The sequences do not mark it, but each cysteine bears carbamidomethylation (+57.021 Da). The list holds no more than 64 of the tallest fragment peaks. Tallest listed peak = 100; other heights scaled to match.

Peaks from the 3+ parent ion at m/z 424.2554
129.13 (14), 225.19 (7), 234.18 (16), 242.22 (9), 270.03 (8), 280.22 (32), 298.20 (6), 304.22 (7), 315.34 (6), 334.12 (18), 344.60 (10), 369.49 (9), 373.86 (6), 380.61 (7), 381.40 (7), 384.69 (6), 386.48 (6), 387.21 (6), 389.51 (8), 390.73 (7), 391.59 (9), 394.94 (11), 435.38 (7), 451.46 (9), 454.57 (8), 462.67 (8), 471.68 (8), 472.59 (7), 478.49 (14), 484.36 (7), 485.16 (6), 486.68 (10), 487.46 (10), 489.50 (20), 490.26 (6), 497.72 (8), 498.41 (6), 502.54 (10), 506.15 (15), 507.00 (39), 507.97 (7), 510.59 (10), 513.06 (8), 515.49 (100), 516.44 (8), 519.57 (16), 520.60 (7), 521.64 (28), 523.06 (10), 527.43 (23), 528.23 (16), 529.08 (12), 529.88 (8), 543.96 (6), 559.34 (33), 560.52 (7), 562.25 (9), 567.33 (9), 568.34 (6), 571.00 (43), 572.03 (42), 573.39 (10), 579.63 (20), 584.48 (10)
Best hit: KIGVWKPVESK 99%
Mods: none
Molecular formula: C60H99N15O15
Mass error: -0.1 ppm
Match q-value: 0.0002
Explained peaks:
| m/z | ion |
|---|---|
| 129.13 | y1-H2O |
| 225.19 | b2-NH3 |
| 234.18 | y2 |
| 242.22 | b2 |
| 280.22 | y5++ |
| 515.49 | y9++ |
| 519.57 | b9++ |
| 559.34 | y5 |
| 560.52 | y5 13C |
| 584.48 | b5 |

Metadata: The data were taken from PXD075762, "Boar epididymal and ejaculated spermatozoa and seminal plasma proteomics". Origin (species): Sus scrofa domesticus. The sample: strain: Pietrain; material: ejaculated spermatozoa; health: mature fertile; fraction: gel band 3; extract: SDS extraction, SDS-PAGE in-gel tryptic digest. The digestion used trypsin. Mass spectrometer LTQ Orbitrap Velos, fragmentation CID. The fragment scans are low resolution (about ±0.5 m/z).